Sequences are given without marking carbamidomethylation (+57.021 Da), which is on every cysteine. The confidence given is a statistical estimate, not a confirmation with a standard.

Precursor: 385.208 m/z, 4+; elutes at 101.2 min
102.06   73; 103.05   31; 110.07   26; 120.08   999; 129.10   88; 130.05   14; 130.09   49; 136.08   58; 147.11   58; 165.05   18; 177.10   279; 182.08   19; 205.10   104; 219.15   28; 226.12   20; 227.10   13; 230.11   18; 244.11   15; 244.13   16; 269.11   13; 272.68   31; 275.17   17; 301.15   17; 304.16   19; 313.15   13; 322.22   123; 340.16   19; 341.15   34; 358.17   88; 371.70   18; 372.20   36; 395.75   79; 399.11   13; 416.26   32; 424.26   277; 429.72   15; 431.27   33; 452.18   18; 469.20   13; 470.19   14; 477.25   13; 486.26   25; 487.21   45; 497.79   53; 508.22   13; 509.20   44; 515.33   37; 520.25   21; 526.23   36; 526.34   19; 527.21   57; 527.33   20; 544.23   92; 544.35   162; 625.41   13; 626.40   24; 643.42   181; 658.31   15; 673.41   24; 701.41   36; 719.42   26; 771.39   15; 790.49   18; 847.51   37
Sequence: KDNEGFGFVLRGAK [99%]
PTMs: none
Molecular formula: C69H108N20O20
Cleavages seen: 11 of 13
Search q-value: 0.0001
Protein: SH3 and multiple ankyrin repeat domains protein 2 (SHANK2, Q9UPX8)
Neutral mass: 1536.803 Da
Order not shown by the fragments: K1-D2, G12-A13
Interpreted peaks: 102.06 [Imm-E] | 120.08 [Imm-F] | 129.10 [y1-H2O] | 130.09 [y1-NH3] | 147.11 [y1] | 177.10 [int. GF-CO] | 205.10 [int. GF] | 226.12 [b2-H2O] | 227.10 [b2-NH3] | 244.11 [b4²⁺] | 244.13 [b2] | 272.68 [y5²⁺] | 275.17 [y3] | 304.16 [int. GFV] | 322.22 [y6²⁺] | 340.16 [b3-H2O] | 341.15 [b3-NH3] | 358.17 [b3] | 395.75 [y7²⁺] | 424.26 [y8²⁺] | 431.27 [y4] | 469.20 [b4-H2O] | 470.19 [b4-NH3] | 487.21 [b4] | 497.79 [y9²⁺] | 526.23 [b5-H2O] | 527.21 [b5-NH3] | 527.33 [y5-NH3] | 544.23 [b5] | 544.35 [y5] | 626.40 [y6-NH3] | 643.42 [y6] | 790.49 [y7] | 847.51 [y8]

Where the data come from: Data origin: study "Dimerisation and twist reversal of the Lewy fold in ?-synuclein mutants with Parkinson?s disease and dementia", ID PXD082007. Source species: Homo sapiens. The sample: material: brain; extract: sarkosyl-insoluble fraction; method: label-free LC-MS/MS, Q Exactive Plus. The proteins were cleaved with trypsin. The data were collected using HCD fragmentation.